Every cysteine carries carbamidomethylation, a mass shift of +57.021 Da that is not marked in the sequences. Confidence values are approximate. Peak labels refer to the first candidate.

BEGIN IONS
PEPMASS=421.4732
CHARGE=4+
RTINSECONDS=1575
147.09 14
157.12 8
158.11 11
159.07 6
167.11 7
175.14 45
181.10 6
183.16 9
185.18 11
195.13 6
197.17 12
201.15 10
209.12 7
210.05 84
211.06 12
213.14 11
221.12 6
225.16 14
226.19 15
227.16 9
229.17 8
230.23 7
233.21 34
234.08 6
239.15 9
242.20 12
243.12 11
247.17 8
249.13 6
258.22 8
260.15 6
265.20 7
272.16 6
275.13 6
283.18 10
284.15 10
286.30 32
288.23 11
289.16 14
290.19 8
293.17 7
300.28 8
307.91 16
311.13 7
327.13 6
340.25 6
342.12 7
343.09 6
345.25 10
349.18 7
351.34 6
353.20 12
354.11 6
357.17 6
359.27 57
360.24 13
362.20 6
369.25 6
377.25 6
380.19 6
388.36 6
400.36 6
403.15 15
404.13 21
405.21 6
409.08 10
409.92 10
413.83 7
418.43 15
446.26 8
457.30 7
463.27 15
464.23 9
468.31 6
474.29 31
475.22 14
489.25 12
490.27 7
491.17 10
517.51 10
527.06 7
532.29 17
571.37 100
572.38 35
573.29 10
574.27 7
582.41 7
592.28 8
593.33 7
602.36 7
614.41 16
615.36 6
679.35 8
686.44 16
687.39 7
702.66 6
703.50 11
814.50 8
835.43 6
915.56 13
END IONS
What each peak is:
- y1, 175.14
- y2, 288.23
- y3, 359.27
- y4, 474.29
- y5, 571.37
- y5²⁺, 286.30
- y6, 686.44
- y7, 814.50
- y8, 915.56
- y1-H2O, 157.12
- y1-NH3, 158.11
- y4-NH3, 457.30
- a2, 233.21
- y3 M+1, 360.24
- y5 M+1, 572.38
- y6 M+1, 687.39
Proposed sequence: FLQNQHTKDPDAIR (99%)
Mods: none; Formula: C73H115N23O23; Theoretical neutral mass: 1681.8536 Da; Precursor error: +6.0 ppm; Explained intensity: 34%; Protein match: Complex 1 LYR protein domain-containing protein (Tb10.61.1790, Q388C0); Protein positions: 229-242; Taxon: Trypanosoma brucei

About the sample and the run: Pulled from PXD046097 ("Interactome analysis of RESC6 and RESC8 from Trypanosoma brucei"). The sample was taken from Trypanosoma brucei. Peptides were generated by digestion with trypsin. Recorded with HCD fragmentation (instrument: Orbitrap Fusion Lumos). Fragment masses are of low resolution, good to about 0.5 m/z.